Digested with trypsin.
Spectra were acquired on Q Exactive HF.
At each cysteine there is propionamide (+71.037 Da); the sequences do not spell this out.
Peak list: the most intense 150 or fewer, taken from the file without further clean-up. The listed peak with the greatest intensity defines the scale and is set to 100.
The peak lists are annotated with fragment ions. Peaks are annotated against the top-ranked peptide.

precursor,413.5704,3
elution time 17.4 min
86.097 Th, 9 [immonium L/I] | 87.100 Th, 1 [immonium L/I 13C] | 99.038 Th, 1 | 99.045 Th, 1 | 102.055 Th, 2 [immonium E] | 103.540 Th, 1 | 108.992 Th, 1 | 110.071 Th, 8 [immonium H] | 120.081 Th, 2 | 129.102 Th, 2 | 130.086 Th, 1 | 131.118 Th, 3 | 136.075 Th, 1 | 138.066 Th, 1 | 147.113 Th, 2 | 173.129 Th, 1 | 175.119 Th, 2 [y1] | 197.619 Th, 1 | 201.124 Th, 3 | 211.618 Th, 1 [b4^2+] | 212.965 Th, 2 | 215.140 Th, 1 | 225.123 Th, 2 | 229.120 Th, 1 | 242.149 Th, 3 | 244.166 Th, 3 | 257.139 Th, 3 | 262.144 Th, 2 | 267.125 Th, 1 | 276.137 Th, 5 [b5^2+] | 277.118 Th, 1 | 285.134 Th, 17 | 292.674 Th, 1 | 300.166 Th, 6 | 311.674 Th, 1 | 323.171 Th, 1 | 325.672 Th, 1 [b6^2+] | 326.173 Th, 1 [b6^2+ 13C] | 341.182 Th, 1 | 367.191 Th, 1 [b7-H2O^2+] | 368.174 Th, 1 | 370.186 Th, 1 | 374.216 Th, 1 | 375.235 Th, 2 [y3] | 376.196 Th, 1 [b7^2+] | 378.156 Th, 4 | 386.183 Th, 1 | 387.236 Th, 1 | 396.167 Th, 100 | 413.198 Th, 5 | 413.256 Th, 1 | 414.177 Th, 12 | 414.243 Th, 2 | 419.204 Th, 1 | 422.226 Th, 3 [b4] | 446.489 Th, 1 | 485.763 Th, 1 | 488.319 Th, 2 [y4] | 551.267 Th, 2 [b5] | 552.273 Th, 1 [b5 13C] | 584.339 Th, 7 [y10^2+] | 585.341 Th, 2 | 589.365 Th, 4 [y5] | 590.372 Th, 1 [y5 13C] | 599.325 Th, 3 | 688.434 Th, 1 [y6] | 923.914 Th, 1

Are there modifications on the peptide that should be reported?
None to report.

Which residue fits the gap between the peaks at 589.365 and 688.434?
Here the gap is 99.069, a match for valine (V) with its residue mass of 99.068.

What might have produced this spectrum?
#1 ARGHEVTLISR (prob. 99%)

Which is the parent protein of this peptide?
Epimerase family protein SDR39U1 (SDR39U1, Q17QH8), residues 22 to 32.

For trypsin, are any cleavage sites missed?
1 altogether: after R2.

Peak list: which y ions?
y1, y3, y4, y5, y6 and y10.

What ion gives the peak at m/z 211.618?
m/z 211.618: b4^2+, the first 4 residues (ARGH), charge 2+.